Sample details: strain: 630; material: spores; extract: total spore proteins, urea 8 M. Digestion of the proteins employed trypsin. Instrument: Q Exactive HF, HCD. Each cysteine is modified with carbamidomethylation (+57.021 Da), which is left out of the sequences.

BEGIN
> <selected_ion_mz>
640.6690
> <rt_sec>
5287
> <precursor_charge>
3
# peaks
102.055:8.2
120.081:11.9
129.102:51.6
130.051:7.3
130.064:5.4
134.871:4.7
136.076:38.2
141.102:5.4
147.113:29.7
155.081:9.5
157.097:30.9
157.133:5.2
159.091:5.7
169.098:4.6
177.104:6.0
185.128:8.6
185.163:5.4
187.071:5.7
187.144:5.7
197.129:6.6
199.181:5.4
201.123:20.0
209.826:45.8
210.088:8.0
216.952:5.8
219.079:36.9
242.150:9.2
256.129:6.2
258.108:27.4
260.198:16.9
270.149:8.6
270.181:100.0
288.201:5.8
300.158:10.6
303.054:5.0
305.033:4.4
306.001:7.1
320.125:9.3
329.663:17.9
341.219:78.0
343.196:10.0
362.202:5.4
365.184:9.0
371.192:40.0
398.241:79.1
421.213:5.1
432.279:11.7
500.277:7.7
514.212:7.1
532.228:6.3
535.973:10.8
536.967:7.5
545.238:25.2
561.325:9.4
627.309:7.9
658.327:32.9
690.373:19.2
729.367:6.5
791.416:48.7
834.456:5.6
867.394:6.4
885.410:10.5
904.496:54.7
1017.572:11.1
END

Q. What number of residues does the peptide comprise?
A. A total of 19 residues.

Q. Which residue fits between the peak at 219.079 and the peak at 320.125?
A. Peak-to-peak difference 101.046; matches threonine (T), residue mass 101.048.

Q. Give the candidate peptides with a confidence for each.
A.
- M[Oxidation]ATPAGIASSIITEETAIK [0.99]

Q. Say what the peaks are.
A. Imm-E 102.055; y1-H2O 129.102; y1 147.113; b2-CH4SO 155.081; b2 219.079; AGI internal 242.150; b3-CH4SO 256.129; y2 260.198; b3 320.125; y4 432.279; b6 545.238; y5 561.325; b7 658.327; y6 690.373; b8 729.367; y7 791.416; b10-H2O 885.410; y8 904.496; y9 1017.572